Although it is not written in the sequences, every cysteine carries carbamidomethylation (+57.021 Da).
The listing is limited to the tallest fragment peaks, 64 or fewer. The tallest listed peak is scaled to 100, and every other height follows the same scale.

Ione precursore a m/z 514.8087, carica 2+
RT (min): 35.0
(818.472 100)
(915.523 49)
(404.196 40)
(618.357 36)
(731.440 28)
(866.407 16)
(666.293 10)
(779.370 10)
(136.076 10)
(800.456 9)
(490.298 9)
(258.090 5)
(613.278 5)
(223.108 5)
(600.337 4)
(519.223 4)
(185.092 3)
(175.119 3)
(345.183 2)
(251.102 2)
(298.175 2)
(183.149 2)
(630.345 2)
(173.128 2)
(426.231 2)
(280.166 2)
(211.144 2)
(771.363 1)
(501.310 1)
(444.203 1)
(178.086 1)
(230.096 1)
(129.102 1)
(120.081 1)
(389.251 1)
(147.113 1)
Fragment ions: 175.119 y1 +R, 389.251 y3 +LT, 490.298 y4 +T, 618.357 y5 +Q, 731.440 y6 +I, 818.472 y7 +S, 915.523 y8 +P, 211.144 b2 +LP, 298.175 b3 +S, 800.456 y7-H2O, 280.166 b3-H2O, 183.149 a2, 185.092 int PS, 426.231 int PSIQ
Likeliest peptide: LPSIQTLTR, probability 99%
Formula: C45H81N13O14 | Theoretical neutral mass: 1027.6026 Da | Matched intensity: 66% | Bonds covered: 7 of 8 | Measured neutral mass: 1027.603 Da | Order taken from the database: L7-T8
Further peaks fit a co-eluting peptide: YSLFDPCK (2+), giving 147.113 y1, 251.102 b2, 404.196 y3, 519.223 y4, 666.293 y5, 779.370 y6, 866.407 y7

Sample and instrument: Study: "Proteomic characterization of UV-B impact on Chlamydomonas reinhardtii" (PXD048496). Organism(s): Chlamydomonas reinhardtii. The sample: material: cells, membrane-enriched pellet; treatment: UV-B; time: 16 h; medium: High Salt Medium. The digestion used trypsin. Tandem mass spectra were obtained on Q Exactive HF.